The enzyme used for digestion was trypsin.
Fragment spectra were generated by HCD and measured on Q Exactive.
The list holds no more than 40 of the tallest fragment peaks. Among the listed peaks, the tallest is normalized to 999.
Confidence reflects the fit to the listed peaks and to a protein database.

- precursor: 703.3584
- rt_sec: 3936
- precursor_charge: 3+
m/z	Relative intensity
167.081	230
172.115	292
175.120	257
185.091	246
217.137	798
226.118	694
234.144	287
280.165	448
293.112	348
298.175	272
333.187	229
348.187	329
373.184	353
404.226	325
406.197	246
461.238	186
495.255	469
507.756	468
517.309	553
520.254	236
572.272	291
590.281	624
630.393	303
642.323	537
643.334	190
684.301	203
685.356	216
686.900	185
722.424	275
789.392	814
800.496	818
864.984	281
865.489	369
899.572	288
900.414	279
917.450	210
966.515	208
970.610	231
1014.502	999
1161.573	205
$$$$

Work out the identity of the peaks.
m/z 234.144: y2 +SK
m/z 348.187: y3 +N
m/z 495.255: y4 +F
m/z 642.323: y5 +F
m/z 789.392: y6 +F
m/z 917.450: y7 +Q
m/z 1014.502: y8 +P
m/z 507.756: y8 2+
m/z 1161.573: y9 +F
m/z 217.137: a2
m/z 280.165: internal-LPS-H2O
m/z 298.175: internal-LPS
m/z 373.184: internal-FPQ
m/z 406.197: internal-IYE
m/z 461.238: internal-PSIY
m/z 520.254: internal-FPQF
m/z 590.281: internal-PSIYE

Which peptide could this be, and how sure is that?
MLPSIYEIFPQFFFNSK
Chance of being right: 99%
Could also be: none in contention